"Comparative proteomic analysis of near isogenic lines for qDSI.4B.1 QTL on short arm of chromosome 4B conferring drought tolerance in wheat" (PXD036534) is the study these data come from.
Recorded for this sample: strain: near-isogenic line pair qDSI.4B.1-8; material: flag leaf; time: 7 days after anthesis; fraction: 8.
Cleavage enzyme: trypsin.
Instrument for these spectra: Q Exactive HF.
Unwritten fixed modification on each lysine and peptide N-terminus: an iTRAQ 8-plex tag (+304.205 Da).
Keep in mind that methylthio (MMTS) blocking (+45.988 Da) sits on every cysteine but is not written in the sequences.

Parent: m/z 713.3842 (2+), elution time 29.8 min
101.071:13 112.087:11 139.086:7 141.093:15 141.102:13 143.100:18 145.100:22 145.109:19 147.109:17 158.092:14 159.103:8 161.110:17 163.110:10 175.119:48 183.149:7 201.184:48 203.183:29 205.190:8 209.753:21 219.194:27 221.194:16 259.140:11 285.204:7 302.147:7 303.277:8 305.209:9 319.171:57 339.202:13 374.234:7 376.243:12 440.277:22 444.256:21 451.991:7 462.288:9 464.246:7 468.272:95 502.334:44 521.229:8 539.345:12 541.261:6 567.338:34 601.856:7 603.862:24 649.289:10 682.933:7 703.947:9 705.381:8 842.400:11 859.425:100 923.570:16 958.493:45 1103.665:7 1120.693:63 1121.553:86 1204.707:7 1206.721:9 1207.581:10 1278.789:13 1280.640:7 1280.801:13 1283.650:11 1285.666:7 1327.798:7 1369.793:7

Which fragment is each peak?
y(1) +R at 175.12; y(3) +SG at 319.17; y(5) +SD at 521.23; y(6) +Q at 649.29; y(8) +PL at 859.43; y(9) +V at 958.49; b(1) +Y at 468.27; b(2) +V at 567.34; y(1)-NH3 at 158.09; y(3)-NH3 at 302.15; y(8)-NH3 at 842.40; a(1) at 440.28; a(2) at 539.35; PLQ internal at 339.20; PLQSD internal at 541.26; Q immonium at 101.07; R-NH3 immonium at 112.09; cleaved tag at 305.21

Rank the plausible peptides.
YVPLQSDSGR [0.99]

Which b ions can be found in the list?
b1 and b2.